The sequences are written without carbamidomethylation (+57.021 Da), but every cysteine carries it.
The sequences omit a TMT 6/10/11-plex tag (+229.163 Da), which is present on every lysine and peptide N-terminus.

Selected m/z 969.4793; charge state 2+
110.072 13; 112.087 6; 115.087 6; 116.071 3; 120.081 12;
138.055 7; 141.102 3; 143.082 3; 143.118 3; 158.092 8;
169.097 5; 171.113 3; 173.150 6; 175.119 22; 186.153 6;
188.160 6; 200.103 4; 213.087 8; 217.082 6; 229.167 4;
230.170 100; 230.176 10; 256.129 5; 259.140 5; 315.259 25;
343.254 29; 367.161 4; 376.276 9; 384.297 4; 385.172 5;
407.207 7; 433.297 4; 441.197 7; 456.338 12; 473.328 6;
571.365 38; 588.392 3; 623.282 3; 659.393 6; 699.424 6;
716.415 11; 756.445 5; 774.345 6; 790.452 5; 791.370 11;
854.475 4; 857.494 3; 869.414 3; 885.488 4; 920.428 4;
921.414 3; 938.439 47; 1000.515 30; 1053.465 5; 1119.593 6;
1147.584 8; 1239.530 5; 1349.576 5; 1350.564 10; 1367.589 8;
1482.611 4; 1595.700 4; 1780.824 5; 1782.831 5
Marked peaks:
175.12  y1
407.21  y3
623.28  y5
791.37  y7
938.44  y8
1053.47  y9
1239.53  y11
1367.59  y12
1482.61  y13
1595.70  y14
343.25  b1
456.34  b2
571.37  b3
699.42  b4
756.45  b5
885.49  b6
1000.52  b7
1147.58  b8
158.09  y1-NH3
259.14  y2-NH3
774.35  y7-NH3
920.43  y8-H2O
921.41  y8-NH3
1349.58  y12-H2O
1350.56  y12-NH3
315.26  a1
857.49  a6
1119.59  a8
141.10  int PA-CO
169.10  int PA
217.08  int SE
256.13  int PAS
385.17  int PASE
112.09  Imm-R-NH3
120.08  Imm-F
230.17  cleaved tag
Leading candidate: ILDQGEDFPASEMTR [high, 99%]
Modifications: only the fixed ones
Chemical formula: C80[13C]4H133N20[15N]O29S
Theoretical neutral mass: 1936.9403 Da
Error: +1.9 ppm
Intensity explained: 75%
Backbone bonds with an ion: 11 of 14
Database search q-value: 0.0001
Source protein: Endoplasmic reticulum resident protein 29 (ERP29, P30040)

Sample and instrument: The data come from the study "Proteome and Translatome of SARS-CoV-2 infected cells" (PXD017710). The analysed material came from Homo sapiens. Experimental condition: run type: fraction series; material: cells; fraction: 1. Peptides were produced with trypsin as the protease. The peptide ions were fragmented by HCD; the mass spectrometer was Q Exactive HF.